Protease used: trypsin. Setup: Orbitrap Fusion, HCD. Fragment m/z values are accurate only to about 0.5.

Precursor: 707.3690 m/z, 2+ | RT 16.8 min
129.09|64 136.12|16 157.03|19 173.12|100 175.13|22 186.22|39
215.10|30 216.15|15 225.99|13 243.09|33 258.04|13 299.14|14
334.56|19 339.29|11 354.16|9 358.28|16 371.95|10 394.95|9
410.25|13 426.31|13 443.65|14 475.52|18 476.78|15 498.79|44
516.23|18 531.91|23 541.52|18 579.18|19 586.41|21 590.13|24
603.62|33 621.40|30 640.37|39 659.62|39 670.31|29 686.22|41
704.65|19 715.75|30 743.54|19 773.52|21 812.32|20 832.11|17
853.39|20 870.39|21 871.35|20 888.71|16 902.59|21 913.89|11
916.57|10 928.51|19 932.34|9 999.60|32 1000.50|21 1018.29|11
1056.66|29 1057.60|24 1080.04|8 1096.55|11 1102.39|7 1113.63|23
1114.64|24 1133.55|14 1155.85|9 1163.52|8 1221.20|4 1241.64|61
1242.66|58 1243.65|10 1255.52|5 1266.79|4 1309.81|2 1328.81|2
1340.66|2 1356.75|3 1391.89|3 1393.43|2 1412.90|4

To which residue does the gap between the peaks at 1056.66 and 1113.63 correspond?
The match is glycine (G): gap 56.97, residue mass 57.02.

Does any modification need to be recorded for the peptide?
No, none to report.

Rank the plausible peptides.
{"LEEALRESQGKPG": "almost certain, 99%"}

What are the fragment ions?
y(2) 173.12 | y(4) 358.28 | y(11)²⁺ 586.41 | b(2) 243.09 | b(3) 371.95 | b(8) 928.51 | b(9) 1056.66 | b(10) 1113.63 | b(11) 1241.64 | b(3)-H2O 354.16 | b(10)-NH3 1096.55 | a(2) 215.10 | b(9) 13C 1057.60 | b(11) 13C 1242.66

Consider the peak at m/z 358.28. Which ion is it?
m/z 358.28 is labelled y(4), which refers to the last 4 residues (GKPG), charge 1+.

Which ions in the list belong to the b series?
b2, b3, b8, b9, b10 and b11.